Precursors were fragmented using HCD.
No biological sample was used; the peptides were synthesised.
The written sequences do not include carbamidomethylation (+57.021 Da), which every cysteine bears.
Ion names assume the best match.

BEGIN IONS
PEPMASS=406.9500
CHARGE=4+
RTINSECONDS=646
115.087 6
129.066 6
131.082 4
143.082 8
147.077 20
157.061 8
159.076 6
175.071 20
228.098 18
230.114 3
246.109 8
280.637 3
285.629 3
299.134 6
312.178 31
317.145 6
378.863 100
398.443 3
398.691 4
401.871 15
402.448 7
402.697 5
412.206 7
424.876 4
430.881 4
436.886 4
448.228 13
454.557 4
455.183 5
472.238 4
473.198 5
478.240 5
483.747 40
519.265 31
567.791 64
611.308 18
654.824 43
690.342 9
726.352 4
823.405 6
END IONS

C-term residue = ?
R = arginine.

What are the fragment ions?
internal-AA-CO at 115.087, internal-AG at 129.066, internal-SA-CO at 131.082, internal-AA at 143.082, a2 at 147.077, b2-H2O at 157.061, internal-SA at 159.076, b2 at 175.071, b3-H2O at 228.098, internal-SAA at 230.114, b3 at 246.109, b4-H2O at 299.134, y2 at 312.178, b4 at 317.145, y11 3+ at 378.863, precursor-H2O 4+ at 402.448, precursor-NH3 4+ at 402.697, y13 3+ at 436.886, y8 2+ at 448.228, b11 2+ at 472.238, b6-H2O at 473.198, y9 2+ at 483.747, y10 2+ at 519.265, y11 2+ at 567.791, y12 2+ at 611.308, y13 2+ at 654.824, y14 2+ at 690.342

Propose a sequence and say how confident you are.
SSAASSPAAGRSPADHR [very high]

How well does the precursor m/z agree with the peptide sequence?
The calculated m/z comes out at 406.9501, for an error of -0.3 ppm.

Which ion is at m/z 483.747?
The m/z 483.747 peak is y9 2+, meaning the last 9 residues (AGRSPADHR), charge 2+.

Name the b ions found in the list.
b2, b3, b4 and b11.

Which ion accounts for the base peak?
m/z 378.863 represents y11 3+, namely the last 11 residues (PAAGRSPADHR), charge 3+.